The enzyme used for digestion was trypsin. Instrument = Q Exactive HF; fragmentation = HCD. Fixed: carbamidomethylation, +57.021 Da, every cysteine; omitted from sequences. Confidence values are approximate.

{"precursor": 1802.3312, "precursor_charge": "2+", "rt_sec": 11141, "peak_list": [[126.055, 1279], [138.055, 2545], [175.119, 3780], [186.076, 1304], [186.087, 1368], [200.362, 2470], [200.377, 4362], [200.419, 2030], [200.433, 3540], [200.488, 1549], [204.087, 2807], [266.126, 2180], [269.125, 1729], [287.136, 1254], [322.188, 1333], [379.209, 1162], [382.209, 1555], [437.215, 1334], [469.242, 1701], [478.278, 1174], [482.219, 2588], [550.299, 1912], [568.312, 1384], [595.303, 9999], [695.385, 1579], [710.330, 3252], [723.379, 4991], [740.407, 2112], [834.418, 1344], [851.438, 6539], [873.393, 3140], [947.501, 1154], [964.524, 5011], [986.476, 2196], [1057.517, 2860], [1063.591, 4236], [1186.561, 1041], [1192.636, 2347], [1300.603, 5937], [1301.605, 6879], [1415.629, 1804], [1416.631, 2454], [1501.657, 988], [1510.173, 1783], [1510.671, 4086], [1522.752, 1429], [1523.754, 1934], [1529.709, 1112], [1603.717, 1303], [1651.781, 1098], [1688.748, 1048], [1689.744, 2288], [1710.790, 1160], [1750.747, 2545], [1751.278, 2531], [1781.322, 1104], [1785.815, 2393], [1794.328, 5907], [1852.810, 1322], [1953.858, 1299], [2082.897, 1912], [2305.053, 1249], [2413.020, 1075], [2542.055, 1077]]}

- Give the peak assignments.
  175.119 y1
322.188 y2
482.219 y3
595.303 y4
710.330 y5
873.393 y6
986.476 y7
1057.517 y8
1186.561 y9
1300.603 y10
1415.629 y11
1688.748 y13
186.087 b2
287.136 b3
723.379 b7
851.438 b8
964.524 b9
1063.591 b10
1192.636 b11
1522.752 b14
1651.781 b15
269.125 b3-H2O
382.209 b4-H2O
469.242 b5-H2O
568.312 b6-H2O
834.418 b8-NH3
947.501 b9-NH3
695.385 a7
266.126 int HQ
379.209 int HQL
478.278 int VHQL
1301.605 y10 isotope
1416.631 y11 isotope
1523.754 b14 isotope

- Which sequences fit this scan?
  NATLSVHQLVENTDETYCIDNEALYDICFR - firm, 99%

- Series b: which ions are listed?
  b2, b3, b7, b8, b9, b10, b11, b14 and b15.

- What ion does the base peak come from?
  The peak at m/z 595.303 is assigned to y4, which represents the last 4 residues (ICFR), charge 1+.